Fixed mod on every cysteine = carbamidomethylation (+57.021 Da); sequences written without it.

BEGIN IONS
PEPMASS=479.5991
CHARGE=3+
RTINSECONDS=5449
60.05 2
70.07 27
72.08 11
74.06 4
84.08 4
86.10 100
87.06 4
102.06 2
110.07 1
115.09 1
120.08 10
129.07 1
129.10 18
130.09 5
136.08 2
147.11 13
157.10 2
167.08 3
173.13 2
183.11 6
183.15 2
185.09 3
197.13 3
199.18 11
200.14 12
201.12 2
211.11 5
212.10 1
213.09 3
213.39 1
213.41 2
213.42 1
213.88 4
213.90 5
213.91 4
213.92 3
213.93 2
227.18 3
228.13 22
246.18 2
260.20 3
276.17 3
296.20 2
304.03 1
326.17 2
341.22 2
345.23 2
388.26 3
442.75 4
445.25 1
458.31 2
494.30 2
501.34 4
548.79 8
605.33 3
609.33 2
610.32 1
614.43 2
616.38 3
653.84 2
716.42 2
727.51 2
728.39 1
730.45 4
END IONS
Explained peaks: 147.11 [y1], 74.06 [y1^2+], 260.20 [y2], 494.30 [y4], 609.33 [y5], 442.75 [y7^2+], 548.79 [y9^2+], 605.33 [y10^2+], 228.13 [b2], 341.22 [b3], 129.10 [y1-H2O], 130.09 [y1-NH3], 653.84 [y11-NH3^2+], 211.11 [b2-NH3], 200.14 [a2], 185.09 [int PD-CO], 213.09 [int PD], 276.17 [int FK], 326.17 [int LPD], 70.07 [immonium P], 84.08 [immonium K-NH3], 86.10 [immonium L/I], 87.06 [immonium N], 120.08 [immonium F], 136.08 [immonium Y]
Likeliest peptide: LNLPDFKDYAIK (0.99)
PTMs: none; Monoisotopic mass: 1435.7711 Da; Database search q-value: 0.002; Species: Cryptococcus neoformans; Specificity: one end was not made by the enzyme

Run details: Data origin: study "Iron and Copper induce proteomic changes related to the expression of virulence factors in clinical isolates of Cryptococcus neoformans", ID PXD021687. Organism(s): Cryptococcus neoformans VNI. Experimental condition: strain: clinical isolate 2807 (VNI); material: cytoplasmic protein extract of yeast cells; medium: minimal medium. The protease here was trypsin. Instrument: Q Exactive HF.